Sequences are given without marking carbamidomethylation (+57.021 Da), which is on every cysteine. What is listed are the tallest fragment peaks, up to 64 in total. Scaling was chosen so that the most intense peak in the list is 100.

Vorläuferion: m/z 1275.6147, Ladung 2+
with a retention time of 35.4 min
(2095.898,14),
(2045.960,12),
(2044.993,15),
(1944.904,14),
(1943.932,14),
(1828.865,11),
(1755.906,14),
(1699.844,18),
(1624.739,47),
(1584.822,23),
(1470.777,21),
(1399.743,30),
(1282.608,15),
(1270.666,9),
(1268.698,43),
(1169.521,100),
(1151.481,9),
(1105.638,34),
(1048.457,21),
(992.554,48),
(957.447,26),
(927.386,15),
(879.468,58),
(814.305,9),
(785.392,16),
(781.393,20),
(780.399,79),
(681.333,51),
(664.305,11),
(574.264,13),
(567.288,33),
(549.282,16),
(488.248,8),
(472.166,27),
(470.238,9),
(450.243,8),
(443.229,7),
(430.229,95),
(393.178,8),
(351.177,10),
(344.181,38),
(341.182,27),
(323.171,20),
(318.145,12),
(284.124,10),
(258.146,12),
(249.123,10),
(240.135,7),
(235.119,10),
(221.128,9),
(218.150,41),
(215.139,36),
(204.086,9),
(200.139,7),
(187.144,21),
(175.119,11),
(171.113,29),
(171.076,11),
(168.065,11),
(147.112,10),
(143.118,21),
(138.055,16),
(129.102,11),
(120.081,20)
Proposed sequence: GISTFTDEDNAMYLLVVNHPDAK [almost certain, 99%]
Modified residues: none
Error: +1.6 ppm
Intensity explained: 58%
Species: Homo sapiens
Neutral mass: 2549.215 Da
Peptide ends: one end was not made by the enzyme
Order not fixed by the main ion series: G1-I2, T4-T6, D7-E8, P20-D21
Explained peaks: y1 +K at 147.112 | y2 +A at 218.150 | y4 +PD at 430.229 | y5 +H at 567.288 | y6 +N at 681.333 | y7 +V at 780.399 | y8 +V at 879.468 | y9 +L at 992.554 | y10 +L at 1105.638 | y11 +Y at 1268.698 | y12 +M at 1399.743 | y13 +A at 1470.777 | y14 +N at 1584.822 | y15 +D at 1699.844 | y17 +DE at 1943.932 | b2 +GI at 171.113 | b3 +S at 258.146 | b11 at 1151.481 | y1-18 at 129.102 | y2-18 at 200.139 | y5-18 at 549.282 | y6-17 at 664.305 | b3-18 at 240.135 | b4-18 at 341.182 | b5-18 at 488.248 | a2 at 143.118 | internal TF-28 at 221.128 | internal HP at 235.119 | internal TF at 249.123 | internal PDA at 284.124 | internal VNH at 351.177 | internal VVNH at 450.243 | imm. F at 120.081

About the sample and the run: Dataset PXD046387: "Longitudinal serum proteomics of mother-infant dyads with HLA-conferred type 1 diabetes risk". In terms of species, the sample is from Homo sapiens. Sample details: material: serum; clinical group: HLA-conferred type 1 diabetes risk; time: time of delivery. The digestion used trypsin. Instrument = Q Exactive HF; fragmentation = HCD.